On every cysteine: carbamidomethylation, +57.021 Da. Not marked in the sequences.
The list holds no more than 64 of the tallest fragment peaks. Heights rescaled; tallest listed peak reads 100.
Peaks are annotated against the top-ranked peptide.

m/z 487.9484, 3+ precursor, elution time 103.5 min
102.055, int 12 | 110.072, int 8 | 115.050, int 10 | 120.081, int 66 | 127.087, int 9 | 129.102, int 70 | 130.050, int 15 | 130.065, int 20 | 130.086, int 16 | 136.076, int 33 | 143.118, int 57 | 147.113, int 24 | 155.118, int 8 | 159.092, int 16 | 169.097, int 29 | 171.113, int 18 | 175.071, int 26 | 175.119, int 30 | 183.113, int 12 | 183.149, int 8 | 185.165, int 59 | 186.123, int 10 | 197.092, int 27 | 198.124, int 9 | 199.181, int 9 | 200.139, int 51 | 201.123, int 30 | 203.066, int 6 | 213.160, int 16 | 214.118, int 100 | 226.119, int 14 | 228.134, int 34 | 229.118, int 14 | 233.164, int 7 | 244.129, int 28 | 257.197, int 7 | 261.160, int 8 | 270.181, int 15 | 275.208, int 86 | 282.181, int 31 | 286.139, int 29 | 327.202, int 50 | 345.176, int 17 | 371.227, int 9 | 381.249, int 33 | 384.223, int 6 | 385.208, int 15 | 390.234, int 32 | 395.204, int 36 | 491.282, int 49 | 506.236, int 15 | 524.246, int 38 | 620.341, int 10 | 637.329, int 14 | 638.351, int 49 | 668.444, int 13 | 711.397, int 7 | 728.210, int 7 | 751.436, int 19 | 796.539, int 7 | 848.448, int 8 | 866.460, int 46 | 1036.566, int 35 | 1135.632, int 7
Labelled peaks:
ion	m/z
y_1 +K	147.113
y_2 +K	275.208
y_3 +N[+0.9840]	390.234
y_4 +T	491.282
y_5 +F	638.351
y_6 +I	751.436
y_7 +D	866.460
y_9 +GI	1036.566
y_10 +V	1135.632
b_2 +VN	214.118
b_3 +L	327.202
b_7	711.397
y_1-H2O	129.102
y_1-NH3	130.086
y_2-H2O	257.197
y_5-H2O	620.341
y_7-H2O	848.448
b_2-NH3	197.092
a_2	186.123
internal LVG	270.181
internal GID	286.139
internal TN[+0.9840]K	345.176
internal NLVG	384.223
internal VGID	385.208
Imm-F	120.081
Peptide call: VNLVGIDIFTN[+0.9840]KK (confident)
Modified residues: deamidation on N11; Theoretical neutral mass: 1460.8239 Da; Intensity explained: 50%; Bond coverage: 10 of 12; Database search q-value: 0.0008; Neutral mass: 1460.823 Da; Stretches of unproven order: V1-N2, G5-I6

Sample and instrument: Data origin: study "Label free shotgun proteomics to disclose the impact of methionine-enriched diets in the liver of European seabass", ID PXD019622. Species: Dicentrarchus labrax. Sample conditions: material: liver; time: 85 days of feeding. The enzyme used for digestion was trypsin. Spectra from Q Exactive.